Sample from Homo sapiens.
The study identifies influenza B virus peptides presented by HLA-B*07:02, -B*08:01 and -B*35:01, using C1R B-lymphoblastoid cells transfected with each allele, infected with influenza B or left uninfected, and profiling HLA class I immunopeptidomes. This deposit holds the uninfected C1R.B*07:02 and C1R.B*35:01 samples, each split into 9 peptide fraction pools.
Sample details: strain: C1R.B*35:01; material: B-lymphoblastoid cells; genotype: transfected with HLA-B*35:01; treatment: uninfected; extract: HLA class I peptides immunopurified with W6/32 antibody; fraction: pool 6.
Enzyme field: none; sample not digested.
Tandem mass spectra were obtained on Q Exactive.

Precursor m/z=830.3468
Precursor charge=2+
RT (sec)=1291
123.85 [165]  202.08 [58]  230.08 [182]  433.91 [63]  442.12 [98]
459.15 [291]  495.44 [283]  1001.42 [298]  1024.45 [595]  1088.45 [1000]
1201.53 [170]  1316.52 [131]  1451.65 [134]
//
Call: NDNDISSSTSRTM[Oxidation]ES [strong]
PTMs: oxidation on M13
Chemical formula: C61H102N20O32S
Calculated monoisotopic mass: 1658.6690 Da
Precursor error: +6.1 ppm
Matched intensity: 78%
Marked peaks: y9+ 1001.42 | y10+ 1088.45 | y11+ 1201.53 | b2+ 230.08 | b4+ 459.15 | y10-CH4SO+ 1024.45 | b4-NH3+ 442.12 | a2+ 202.08